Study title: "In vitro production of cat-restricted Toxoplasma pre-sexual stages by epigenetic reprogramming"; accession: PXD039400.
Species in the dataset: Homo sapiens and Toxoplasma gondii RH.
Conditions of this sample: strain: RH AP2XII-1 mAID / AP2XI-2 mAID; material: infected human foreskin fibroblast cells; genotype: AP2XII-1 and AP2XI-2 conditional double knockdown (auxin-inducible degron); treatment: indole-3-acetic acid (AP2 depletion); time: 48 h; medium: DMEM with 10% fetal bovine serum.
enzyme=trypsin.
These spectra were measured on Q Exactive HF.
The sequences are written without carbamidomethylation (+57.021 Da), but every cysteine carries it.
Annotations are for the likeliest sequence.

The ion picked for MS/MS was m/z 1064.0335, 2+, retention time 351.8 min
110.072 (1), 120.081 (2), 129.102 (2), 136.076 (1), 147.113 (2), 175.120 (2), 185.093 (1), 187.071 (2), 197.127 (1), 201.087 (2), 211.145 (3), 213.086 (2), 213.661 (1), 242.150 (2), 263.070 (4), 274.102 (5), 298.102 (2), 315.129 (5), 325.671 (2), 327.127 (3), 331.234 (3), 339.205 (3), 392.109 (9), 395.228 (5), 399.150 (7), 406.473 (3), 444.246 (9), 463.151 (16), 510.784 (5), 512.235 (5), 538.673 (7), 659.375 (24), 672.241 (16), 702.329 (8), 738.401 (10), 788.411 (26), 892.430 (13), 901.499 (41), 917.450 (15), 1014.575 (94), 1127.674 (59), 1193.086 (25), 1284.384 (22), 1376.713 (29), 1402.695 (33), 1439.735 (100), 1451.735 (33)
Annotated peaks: y10 1014.575 | y11 1127.674 | y9 901.499 | y8 788.411 | y7 659.375 | b7-H2O 672.241 | b4-H2O 399.150 | int TGD 274.102 | y3 331.234 | b3-H2O 298.102 | imm(F) 120.081 | y1 147.113 | int AE 201.087 | y1-H2O 129.102 | b2 187.071 | imm(Y) 136.076
Proposed sequence: EGETGDTFYILLEGAAEAIK, 0.90
Mods: none
Elemental formula: C95H147N21O34
Theoretical neutral mass: 2126.0419 Da
Source protein: cAMP-dependent protein kinase regulatory subunit (BN1205_089740, A0A0F7UTU3)
Organism: Toxoplasma gondii
Order not fixed by the main ion series: E1-G2, E3-Y9, G14-E17, A18-I19
Likely also present: DM(+15.99)EALLPLM(+15.99)NMVIYSIDK (2+, m/z 1064.53): b2 263.070 | b3 392.109 | b4 463.151 | y6 738.401 | y12 1439.735